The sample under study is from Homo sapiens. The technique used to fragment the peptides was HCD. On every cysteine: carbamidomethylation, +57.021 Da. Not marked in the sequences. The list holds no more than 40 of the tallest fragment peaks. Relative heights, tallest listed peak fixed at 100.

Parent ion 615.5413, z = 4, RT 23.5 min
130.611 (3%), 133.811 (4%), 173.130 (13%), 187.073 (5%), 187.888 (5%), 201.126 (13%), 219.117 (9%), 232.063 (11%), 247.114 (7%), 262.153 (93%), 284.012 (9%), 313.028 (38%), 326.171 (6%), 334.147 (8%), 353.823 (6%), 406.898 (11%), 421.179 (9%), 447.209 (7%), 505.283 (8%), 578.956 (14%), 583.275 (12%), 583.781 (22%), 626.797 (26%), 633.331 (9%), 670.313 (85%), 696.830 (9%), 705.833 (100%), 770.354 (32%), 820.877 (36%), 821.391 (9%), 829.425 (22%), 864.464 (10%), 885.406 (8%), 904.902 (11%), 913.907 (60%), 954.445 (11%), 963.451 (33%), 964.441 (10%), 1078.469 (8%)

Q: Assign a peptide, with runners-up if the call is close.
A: ISSVM[Oxidation]VGETEASSSSQDKDKDSR
Estimated confidence: very strong, 99%
Other possibilities: none close

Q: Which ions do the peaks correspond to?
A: 173.13: a2 | 187.07: internal GE | 201.13: b2 | 219.12: internal VM[Oxidation]-CO | 247.11: internal VM[Oxidation] | 262.15: y2 | 334.15: internal SVM[Oxidation] | 421.18: internal SSVM[Oxidation] | 447.21: y12+++ | 505.28: y4 | 583.28: y10++ | 626.80: y11++ | 633.33: b6 | 670.31: y12++ | 696.83: y13-H2O++ | 705.83: y13++ | 770.35: y14++ | 820.88: y15++ | 885.41: y16++ | 904.90: y17-H2O++ | 913.91: y17++ | 954.45: y18-H2O++ | 963.45: y18++

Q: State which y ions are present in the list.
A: y2, y4, y10, y11, y12, y13, y14, y15, y16, y17 and y18.

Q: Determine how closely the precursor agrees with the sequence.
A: Expected m/z 615.5355; deviation +9.4 ppm.